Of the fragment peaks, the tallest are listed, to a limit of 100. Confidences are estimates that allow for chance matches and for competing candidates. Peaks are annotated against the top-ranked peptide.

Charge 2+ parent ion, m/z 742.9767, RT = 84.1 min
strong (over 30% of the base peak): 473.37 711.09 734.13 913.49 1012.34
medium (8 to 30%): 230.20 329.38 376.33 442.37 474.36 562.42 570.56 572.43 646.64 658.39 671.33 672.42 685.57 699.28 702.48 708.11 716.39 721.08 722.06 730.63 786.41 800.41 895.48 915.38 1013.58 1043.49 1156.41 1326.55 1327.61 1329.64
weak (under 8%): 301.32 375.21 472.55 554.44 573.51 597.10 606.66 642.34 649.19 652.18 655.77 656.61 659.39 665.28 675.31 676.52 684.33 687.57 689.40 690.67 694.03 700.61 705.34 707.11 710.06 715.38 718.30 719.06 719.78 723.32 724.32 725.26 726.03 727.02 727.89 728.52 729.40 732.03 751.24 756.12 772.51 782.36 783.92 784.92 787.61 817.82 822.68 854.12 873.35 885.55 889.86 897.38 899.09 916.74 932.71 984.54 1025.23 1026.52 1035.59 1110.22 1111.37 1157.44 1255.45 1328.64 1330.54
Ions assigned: [(376.33, "y1"), (473.37, "y2"), (572.43, "y3"), (685.57, "y4"), (786.41, "y5"), (915.38, "y6"), (1043.49, "y7"), (1156.41, "y8"), (329.38, "b1"), (442.37, "b2"), (699.28, "b4"), (800.41, "b5"), (913.49, "b6"), (1012.34, "b7"), (1026.52, "y7-NH3"), (782.36, "b5-H2O"), (895.48, "b6-H2O"), (301.32, "a1"), (671.33, "a4"), (734.13, "p-H2O^2"), (474.36, "y2 13C"), (573.51, "y3 13C"), (1157.44, "y8 13C")]
Peptide matches: {"[TMT6plex]-VIQETIVPK[TMT6plex]": "99%"}
Formula: C63[13C]8H123N13[15N]2O18
Monoisotopic mass: 1483.9380 Da
Matched intensity: 47%
Cleavage: one end was not made by the enzyme
Stretches of unproven order: none

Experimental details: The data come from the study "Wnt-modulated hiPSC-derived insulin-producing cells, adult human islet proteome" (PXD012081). Biological source: Homo sapiens. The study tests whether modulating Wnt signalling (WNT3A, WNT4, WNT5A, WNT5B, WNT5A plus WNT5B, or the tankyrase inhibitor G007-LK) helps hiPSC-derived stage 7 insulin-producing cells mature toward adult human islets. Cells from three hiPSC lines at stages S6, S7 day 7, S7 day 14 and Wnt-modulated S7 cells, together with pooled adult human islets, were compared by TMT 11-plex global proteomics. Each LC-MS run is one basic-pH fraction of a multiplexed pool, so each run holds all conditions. Experimental condition: run type: fraction series; material: hiPSC-derived pancreatic endocrine cells and adult pancreatic islets (mixed in TMT pool); extract: basic pH reversed-phase peptide fraction. Proteins were proteolysed with trypsin. Instrument: Orbitrap Fusion, CID. Fragment m/z values are accurate only to about 0.5.